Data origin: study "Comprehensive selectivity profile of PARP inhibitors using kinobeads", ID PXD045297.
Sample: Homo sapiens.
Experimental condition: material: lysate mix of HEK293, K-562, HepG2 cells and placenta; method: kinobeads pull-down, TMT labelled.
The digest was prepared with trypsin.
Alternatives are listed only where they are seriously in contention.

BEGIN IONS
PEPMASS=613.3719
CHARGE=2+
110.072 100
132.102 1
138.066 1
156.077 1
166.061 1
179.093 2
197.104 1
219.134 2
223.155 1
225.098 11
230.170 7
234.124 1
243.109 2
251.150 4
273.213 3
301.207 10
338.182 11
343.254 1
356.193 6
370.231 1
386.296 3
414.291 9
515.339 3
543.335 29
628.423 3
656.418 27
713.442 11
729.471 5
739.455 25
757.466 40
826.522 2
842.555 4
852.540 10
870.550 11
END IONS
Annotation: 132.10: y1 | 219.13: y2 | 356.19: y3 | 301.21: b1 | 414.29: b2 | 543.34: b3 | 656.42: b4 | 757.47: b5 | 870.55: b6 | 338.18: y3-H2O | 739.46: b5-H2O | 852.54: b6-H2O | 273.21: a1 | 386.30: a2 | 515.34: a3 | 628.42: a4 | 729.47: a5 | 842.56: a6 | 197.10: int HS-CO | 223.16: int LH-CO | 225.10: int HS | 251.15: int LH | 110.07: immonium H | 230.17: intact tag
Proposed peptides:
1. [TMT6plex]-AIELTLHSL | firm
PTMs: a TMT 6/10/11-plex tag on the N-terminus
Elemental formula: C53[13C]4H97N12[15N]O16
Mass error: +1.0 ppm
Intensity explained: 93%
Bond coverage: 8 of 8
Source protein: Tyrosine-protein kinase Mer (MERTK, Q12866)
Measured neutral mass: 1224.729 Da
Termini: one end was not made by the enzyme
Order not shown by the fragments: none